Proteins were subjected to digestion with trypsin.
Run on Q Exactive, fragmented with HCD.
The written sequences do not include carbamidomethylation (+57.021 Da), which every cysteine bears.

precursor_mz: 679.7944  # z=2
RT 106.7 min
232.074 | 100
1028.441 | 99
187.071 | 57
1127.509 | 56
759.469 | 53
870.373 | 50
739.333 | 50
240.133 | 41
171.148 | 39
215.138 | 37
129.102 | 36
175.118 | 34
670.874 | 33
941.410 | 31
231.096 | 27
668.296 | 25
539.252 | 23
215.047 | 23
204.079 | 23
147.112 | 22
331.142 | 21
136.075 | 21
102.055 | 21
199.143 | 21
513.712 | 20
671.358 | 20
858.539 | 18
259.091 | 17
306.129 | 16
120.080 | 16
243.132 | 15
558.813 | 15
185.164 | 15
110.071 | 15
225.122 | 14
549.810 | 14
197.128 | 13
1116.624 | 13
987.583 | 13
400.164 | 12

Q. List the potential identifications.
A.
1. ACVSAMAESYNR: 99%

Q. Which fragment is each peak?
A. 232.07: b2, 1028.44: y9, 1127.51: y10, 870.37: y7, 739.33: y6, 175.12: y1, 941.41: y8, 668.30: y5, 539.25: y4, 204.08: a2, 331.14: b3, 136.08: imm(Y), 102.06: imm(E), 400.16: b4-18

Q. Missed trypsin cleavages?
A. Count: 0.

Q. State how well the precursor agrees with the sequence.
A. We calculate m/z 679.7950, so the error is -0.9 ppm.